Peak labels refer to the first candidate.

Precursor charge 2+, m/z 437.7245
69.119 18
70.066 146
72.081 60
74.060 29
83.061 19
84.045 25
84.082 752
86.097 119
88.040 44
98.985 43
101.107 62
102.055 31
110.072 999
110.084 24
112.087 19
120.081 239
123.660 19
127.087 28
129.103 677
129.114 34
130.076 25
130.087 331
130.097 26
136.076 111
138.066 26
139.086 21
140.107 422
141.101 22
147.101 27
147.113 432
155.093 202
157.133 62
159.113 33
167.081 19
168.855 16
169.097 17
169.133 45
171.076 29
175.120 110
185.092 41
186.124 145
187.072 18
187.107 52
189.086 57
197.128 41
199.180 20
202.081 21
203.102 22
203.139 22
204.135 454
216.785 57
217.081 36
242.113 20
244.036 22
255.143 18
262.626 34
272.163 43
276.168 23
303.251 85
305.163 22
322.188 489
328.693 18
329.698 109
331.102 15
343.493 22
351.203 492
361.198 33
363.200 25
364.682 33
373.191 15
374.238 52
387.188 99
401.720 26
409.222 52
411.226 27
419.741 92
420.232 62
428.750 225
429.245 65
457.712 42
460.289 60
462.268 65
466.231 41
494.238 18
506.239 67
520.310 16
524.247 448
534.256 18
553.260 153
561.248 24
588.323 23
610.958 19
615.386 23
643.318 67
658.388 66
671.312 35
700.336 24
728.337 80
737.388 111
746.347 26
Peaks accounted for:
147.113: y1+
204.135: y2+
351.203: y3+
466.231: y4+
553.260: y5+
737.388: y6+
322.188: b2+
409.222: b3+
524.247: b4+
262.626: b4++
671.312: b5+
728.337: b6+
129.103: y1-H2O+
130.087: y1-NH3+
186.124: y2-H2O+
187.107: y2-NH3+
305.163: b2-NH3+
506.239: b4-H2O+
643.318: a5+
272.163: internal K[Propionyl]S
387.188: internal K[Propionyl]SD
534.256: internal K[Propionyl]SDF
84.082: immonium K-NH3
88.040: immonium D
101.107: immonium K
110.072: immonium H
120.081: immonium F
Peptide call: HK[Propionyl]SDFGK (0.90)
Molecular formula: C39H59N11O12; Calculated mass: 873.4345 Da; Precursor error: -0.0 ppm; Intensity explained: 64%; Protein: Calreticulin (CALR, P27797); Organism: Homo sapiens; Measured neutral mass: 873.434 Da

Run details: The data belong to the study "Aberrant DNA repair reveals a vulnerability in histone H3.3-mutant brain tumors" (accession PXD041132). Taxon: Homo sapiens. The proteins had been digested by trypsin. The measurements used Q Exactive HF as the mass spectrometer and HCD for fragmentation.